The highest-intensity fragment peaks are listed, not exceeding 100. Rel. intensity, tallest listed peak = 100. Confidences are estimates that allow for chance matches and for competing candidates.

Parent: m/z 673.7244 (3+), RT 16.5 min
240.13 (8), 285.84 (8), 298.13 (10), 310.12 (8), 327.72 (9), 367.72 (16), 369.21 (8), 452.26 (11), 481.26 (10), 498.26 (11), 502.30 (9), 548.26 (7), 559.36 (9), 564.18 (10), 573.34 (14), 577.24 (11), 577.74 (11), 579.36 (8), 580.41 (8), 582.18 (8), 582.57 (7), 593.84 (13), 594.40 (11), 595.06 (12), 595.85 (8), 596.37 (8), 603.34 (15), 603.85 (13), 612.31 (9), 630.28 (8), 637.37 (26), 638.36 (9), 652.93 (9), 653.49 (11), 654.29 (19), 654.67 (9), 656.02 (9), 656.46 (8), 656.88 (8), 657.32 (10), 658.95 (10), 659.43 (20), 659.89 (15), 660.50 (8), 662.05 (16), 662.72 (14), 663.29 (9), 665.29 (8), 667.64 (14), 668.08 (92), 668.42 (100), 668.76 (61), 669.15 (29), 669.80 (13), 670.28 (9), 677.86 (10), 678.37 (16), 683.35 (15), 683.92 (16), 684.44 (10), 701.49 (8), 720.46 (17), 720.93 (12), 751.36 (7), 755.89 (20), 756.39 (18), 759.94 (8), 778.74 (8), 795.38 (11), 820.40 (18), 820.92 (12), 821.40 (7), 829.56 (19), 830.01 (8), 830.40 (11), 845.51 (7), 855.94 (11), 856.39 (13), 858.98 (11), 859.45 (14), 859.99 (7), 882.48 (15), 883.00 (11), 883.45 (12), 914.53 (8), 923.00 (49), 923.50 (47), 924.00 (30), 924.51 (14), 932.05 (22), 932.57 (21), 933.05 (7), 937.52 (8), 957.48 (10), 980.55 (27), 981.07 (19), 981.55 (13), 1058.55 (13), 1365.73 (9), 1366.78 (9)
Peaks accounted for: 502.30 -> y4+, 573.34 -> y5+, 701.49 -> y6+, 829.56 -> y7+, 957.48 -> y8+, 1058.55 -> y9+, 1365.73 -> y12+, 882.48 -> y15++, 932.05 -> y16++, 369.21 -> b3+, 498.26 -> b4+, 654.29 -> b5+, 327.72 -> b5++, 751.36 -> b6+, 659.89 -> b11++, 858.98 -> b15++, 923.00 -> b16++, 637.37 -> b5-NH3+, 481.26 -> b8++ or b4-NH3+, 683.35 -> y12++ or y6-H2O+, 668.08 -> p-H2O+++, 638.36 -> b5-NH3+ isotope, 1366.78 -> y12+ isotope
Possible peptides:
#1 RVIERPPLTQQQAAQKR | 0.99
Elemental formula: C86H151N31O25
Theoretical neutral mass: 2018.1497 Da
Explained intensity: 27%
Bond coverage: 14 of 16
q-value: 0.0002
Source protein: Nucleolar protein 8 (NOL8, Q76FK4)
Protein positions: 241-257

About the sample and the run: The biological material was derived from Homo sapiens. Sample conditions: strain: HEK293A; material: cells; genotype: co-transfected NTD-RRP1B and CTD-PP1g split TurboID; treatment: biotin labeling; time: 4 h biotin labeling; extract: streptavidin affinity purification, on-bead digestion. Enzymatic digestion was performed using trypsin. Instrument used: LTQ Orbitrap. Fragmentation used: HCD. Fragment tolerance: 0.5 m/z.